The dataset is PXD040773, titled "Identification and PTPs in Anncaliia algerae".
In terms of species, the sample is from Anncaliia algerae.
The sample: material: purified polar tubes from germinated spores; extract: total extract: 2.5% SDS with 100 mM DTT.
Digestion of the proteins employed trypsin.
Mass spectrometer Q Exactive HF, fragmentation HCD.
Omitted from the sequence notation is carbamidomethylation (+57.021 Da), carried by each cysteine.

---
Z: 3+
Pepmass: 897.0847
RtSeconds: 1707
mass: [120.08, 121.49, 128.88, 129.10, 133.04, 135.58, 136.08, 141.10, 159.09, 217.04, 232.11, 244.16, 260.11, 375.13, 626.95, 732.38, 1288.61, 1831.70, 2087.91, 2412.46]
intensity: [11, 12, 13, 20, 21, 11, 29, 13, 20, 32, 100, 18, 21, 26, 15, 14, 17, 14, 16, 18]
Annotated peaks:
ion	m/z
y2 +PK	244.16
y7	732.38
b2 +CV	260.11
b3 +D	375.13
y1-18	129.10
a1	133.04
a2	232.11
imm. F	120.08
imm. Y	136.08
Assignment: CVDVESENHLFYLYTSGSTDKPK
Assignment confidence: low
Next best: none found